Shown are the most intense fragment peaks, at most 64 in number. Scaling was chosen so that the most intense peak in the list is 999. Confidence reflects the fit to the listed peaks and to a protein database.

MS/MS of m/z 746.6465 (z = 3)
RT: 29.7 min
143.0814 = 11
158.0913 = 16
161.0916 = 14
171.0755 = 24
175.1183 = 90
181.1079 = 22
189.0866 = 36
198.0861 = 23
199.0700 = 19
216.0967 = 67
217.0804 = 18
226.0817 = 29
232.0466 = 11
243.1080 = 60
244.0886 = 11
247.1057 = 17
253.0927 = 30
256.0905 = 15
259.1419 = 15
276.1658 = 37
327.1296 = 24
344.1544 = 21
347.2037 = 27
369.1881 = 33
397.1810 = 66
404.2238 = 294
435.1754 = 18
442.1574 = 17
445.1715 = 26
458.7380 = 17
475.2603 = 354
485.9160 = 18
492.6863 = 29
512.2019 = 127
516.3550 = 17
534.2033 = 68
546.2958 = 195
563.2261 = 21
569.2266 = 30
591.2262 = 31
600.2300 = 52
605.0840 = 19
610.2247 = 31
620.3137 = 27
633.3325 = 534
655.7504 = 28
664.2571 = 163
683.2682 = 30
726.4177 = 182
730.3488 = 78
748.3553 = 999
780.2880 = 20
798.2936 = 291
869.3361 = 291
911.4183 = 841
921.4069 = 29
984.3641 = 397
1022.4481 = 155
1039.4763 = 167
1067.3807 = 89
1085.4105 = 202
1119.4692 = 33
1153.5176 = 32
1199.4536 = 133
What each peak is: {"143.08": "int. AA", "158.09": "y1-NH3", "161.09": "a2", "171.08": "b2-H2O", "175.12": "y1", "189.09": "b2", "198.09": "int. TN-H2O", "199.07": "int. DT-H2O", "216.10": "int. TN", "217.08": "int. DT", "243.11": "int. NQ", "253.09": "int. HD", "259.14": "y2-NH3", "276.17": "y2", "344.15": "int. TNQ", "347.20": "y3", "369.19": "a4", "397.18": "b4", "404.22": "y4", "435.18": "b10^2", "475.26": "y5", "492.69": "b11^2", "512.20": "b5", "534.20": "b12-H2O^2", "546.30": "y6", "569.23": "b6", "591.23": "b13-H2O^2", "600.23": "b13^2", "633.33": "y7", "655.75": "b14-NH3^2", "664.26": "b14^2", "683.27": "b8", "730.35": "y8-H2O", "748.36": "y8", "780.29": "b9-H2O", "798.29": "b9", "869.34": "b10", "911.42": "y9", "984.36": "b11", "1022.45": "y10-NH3", "1039.48": "y10", "1085.41": "b12", "1119.47": "p^2", "1153.52": "y11", "1199.45": "b13"}
Sequences that fit: {"STAHDGGGDADTNQYDSAAGATR": "99%"}
Modifications: none; Calculated monoisotopic mass: 2236.9217 Da; Cleavages seen: 19 of 22

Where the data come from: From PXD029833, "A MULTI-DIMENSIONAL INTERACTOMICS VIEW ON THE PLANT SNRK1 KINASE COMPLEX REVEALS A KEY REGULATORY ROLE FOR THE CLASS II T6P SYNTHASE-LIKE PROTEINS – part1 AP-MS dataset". This one is from Arabidopsis thaliana. Protease used: trypsin.